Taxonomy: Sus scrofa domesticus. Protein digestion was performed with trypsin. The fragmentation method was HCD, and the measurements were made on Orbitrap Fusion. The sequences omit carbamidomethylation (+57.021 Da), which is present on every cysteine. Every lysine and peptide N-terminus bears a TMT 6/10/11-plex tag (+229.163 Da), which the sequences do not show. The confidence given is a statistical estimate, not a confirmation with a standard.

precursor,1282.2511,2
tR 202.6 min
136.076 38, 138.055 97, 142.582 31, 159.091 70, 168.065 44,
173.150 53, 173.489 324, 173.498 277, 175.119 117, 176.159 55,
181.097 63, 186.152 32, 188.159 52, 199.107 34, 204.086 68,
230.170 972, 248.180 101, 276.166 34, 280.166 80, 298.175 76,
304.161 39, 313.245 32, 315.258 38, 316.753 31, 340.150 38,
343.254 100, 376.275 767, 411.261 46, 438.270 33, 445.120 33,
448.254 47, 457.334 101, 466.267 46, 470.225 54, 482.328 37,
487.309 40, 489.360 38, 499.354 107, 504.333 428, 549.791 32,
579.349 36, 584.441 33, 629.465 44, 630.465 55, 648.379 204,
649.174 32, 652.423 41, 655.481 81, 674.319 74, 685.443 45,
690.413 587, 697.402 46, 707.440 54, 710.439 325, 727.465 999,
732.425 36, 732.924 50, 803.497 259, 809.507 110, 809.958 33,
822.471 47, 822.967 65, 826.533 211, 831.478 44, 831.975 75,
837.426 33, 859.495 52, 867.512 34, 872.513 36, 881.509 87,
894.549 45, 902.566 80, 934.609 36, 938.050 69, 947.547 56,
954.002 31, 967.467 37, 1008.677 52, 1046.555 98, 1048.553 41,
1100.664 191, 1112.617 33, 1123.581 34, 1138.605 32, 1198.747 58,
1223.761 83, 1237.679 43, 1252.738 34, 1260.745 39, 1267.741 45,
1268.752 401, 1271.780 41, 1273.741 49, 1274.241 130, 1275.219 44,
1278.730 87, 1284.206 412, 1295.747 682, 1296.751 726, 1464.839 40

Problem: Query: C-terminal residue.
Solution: Residue: lysine (K).

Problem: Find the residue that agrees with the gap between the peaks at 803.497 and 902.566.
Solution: Peak-to-peak difference 99.069; matches valine (V), residue mass 99.068.

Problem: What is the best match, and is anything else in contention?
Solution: LRLDVPISGDPAPTVIWQK - very high, 99%

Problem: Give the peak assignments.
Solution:
  376.28 y1
  504.33 y2
  690.41 y3
  803.50 y4
  902.57 y5
  1100.66 y7
  1268.75 y9
  343.25 b1
  499.35 b2
  727.47 b4
  826.53 b5
  1295.75 b10
  648.38 b10++
  732.43 b12++
  831.48 b14++
  487.31 y2-NH3
  482.33 b2-NH3
  710.44 b4-NH3
  809.51 b5-NH3
  1278.73 b10-NH3
  822.47 b14-H2O++
  822.97 b14-NH3++
  315.26 a1
  584.44 a3
  1273.74 p-NH3++
  181.10 internal PT-H2O
  199.11 internal PT
  280.17 internal PIS-H2O
  298.18 internal PIS
  411.26 internal PTVI
  466.27 internal PAPTV
  470.23 internal PISGD
  579.35 internal PAPTVI
  159.09 immonium W
  230.17 intact tag
  732.92 b12++ M+1
  831.98 b14++ M+1
  1274.24 p-NH3++ M+1
  1296.75 b10 M+1

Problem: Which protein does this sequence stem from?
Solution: Myosin-binding protein C, cardiac-type (A0A8D1JYK6), residues 850 to 868 (shared; other genes: 28).